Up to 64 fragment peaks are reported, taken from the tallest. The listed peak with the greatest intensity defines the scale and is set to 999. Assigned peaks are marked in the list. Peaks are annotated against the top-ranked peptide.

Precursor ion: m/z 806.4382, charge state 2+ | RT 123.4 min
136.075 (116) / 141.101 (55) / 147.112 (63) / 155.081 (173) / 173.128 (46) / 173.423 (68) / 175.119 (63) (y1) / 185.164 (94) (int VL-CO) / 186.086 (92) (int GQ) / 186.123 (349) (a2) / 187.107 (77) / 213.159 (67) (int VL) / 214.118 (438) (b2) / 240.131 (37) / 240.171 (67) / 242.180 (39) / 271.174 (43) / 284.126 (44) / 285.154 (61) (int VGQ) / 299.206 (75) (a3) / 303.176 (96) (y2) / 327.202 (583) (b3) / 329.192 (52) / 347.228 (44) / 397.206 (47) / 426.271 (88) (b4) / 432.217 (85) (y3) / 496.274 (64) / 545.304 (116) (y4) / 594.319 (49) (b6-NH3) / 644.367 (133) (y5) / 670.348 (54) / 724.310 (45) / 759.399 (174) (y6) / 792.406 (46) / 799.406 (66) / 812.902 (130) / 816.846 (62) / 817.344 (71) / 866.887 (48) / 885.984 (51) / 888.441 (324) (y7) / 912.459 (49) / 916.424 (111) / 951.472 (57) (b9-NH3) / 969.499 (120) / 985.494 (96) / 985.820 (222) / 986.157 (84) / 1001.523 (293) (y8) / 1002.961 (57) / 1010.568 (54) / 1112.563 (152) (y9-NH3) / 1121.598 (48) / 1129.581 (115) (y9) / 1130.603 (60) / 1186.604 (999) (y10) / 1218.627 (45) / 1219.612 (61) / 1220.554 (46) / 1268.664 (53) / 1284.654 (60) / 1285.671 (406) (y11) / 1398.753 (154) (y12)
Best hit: NVLVGQIEDVIEQR (99%)
Modified residues: none
Calculated monoisotopic mass: 1610.8628 Da
Precursor mass error: -0.6 ppm
Explained intensity: 65%
Backbone bonds with an ion: 12 of 13
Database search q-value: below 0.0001
Protein: Phenylalanine--tRNA ligase beta subunit (pheT, C0D4Q7)
Position in protein: 730-743

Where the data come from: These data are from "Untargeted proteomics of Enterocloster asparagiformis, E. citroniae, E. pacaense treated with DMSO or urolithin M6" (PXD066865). Sample details: material: cell lysate; treatment: vehicle (DMSO); time: 4 h. The proteins were cleaved with trypsin. Instrument used: Orbitrap Fusion.